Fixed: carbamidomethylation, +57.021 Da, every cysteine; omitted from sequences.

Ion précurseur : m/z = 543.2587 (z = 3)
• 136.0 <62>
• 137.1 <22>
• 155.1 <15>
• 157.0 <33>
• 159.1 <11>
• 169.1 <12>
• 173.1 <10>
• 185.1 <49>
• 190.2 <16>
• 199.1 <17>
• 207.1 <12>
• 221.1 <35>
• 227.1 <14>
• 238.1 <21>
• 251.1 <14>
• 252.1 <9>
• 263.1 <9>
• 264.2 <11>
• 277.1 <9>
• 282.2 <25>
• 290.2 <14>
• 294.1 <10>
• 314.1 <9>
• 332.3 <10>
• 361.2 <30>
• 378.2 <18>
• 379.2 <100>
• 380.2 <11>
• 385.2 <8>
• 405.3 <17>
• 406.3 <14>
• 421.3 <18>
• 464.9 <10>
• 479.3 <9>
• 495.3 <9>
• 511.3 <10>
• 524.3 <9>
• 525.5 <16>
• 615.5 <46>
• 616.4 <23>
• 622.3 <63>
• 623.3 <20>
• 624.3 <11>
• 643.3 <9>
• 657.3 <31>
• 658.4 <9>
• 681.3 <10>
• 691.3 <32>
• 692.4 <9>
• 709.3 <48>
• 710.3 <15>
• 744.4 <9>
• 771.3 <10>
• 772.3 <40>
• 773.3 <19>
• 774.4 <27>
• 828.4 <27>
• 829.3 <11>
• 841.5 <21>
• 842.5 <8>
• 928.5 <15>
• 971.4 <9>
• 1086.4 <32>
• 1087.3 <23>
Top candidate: AR(+10)PATDSFDDYPPR(+10) [0.99]
Elemental formula: C58[13C]12H102N12[15N]8O24 | Error: +0.1 ppm | Explained intensity: 56% | Protein match: Eukaryotic translation initiation factor 4B (EIF4B, P23588) | Organism: Homo sapiens | Neutral mass: 1626.754 Da
Labelled peaks: 379.2 is y3; 622.3 is b6; 136.0 is immonium Y; 185.1 is y1; 709.3 is b7; 772.3 is y6; 221.1 is b2-NH3; 1086.4 is b10; 691.3 is b7-H2O; 657.3 is y5; 361.2 is y3-H2O; 282.2 is y2; 1087.3 is b10 iso1; 238.1 is b2; 623.3 is b6 iso1; 773.3 is y6 iso1; 378.2 is a4; 190.2 is y3 2+; 710.3 is b7 iso1; 380.2 is y3 iso1; 264.2 is y2-H2O; 971.4 is b9; 524.3 is y4-H2O; 692.4 is b7-H2O iso1; 658.4 is y5 iso1

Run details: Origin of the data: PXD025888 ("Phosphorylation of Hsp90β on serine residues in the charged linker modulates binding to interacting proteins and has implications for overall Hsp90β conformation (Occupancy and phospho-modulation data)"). The sample was sourced from Homo sapiens. The instrument in this experiment was Orbitrap Fusion. Fragment m/z values are accurate only to about 0.5.